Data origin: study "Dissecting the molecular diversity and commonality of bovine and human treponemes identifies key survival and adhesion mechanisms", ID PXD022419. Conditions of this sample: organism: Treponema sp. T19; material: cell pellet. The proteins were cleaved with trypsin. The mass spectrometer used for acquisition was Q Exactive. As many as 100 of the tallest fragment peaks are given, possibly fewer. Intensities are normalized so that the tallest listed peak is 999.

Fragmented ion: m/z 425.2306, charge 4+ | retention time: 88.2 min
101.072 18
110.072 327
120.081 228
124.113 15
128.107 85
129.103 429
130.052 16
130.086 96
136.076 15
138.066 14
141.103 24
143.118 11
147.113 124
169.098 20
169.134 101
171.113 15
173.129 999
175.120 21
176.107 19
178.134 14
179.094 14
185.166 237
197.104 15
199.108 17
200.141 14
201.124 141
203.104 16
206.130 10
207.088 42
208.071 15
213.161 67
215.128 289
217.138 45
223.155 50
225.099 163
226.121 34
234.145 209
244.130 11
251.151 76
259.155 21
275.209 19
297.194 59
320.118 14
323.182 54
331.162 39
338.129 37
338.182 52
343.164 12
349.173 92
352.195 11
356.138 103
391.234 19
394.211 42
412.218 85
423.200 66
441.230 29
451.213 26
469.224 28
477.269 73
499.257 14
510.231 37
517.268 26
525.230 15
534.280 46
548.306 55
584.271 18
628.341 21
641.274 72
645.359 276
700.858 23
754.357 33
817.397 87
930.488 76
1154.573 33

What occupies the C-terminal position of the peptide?
Lysine, written K.

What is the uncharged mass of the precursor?
Neutral mass: 1696.893 Da; formula: (m/z − 1.00728) × 4.

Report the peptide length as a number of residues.
Peptide length = 16 residues.

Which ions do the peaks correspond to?
147.113 [y1] | 234.145 [y2] | 349.173 [y3] | 477.269 [y4] | 548.306 [y5] | 645.359 [y6] | 323.182 [y6²⁺] | 817.397 [y8] | 930.488 [y9] | 534.280 [y10²⁺] | 1154.573 [y11] | 201.124 [b2] | 129.103 [y1-H2O] | 130.086 [y1-NH3] | 331.162 [y3-H2O] | 173.129 [a2] | 141.103 [internal PA-CO] | 143.118 [internal LG-CO] | 169.098 [internal PA] | 171.113 [internal LG] | 185.166 [internal LV-CO] | 197.104 [internal SH-CO] | 200.141 [internal AK] | 207.088 [internal SH-H2O] | 213.161 [internal LV] | 223.155 [internal HL-CO] | 225.099 [internal SH] | 244.130 [internal KD] | 251.151 [internal HL] | 297.194 [internal PAK] | 338.129 [internal MSH-H2O] | 338.182 [internal SHL] | 356.138 [internal MSH] | 412.218 [internal DPAK] | 423.200 [internal HLGD] | 469.224 [internal LMSH] | 110.072 [H immonium]

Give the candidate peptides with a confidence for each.
SLVLMSHLGDPAKDSK, probability 0.99

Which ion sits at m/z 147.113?
Assignment for m/z 147.113: y1, i.e. the last residue (K), charge 1+.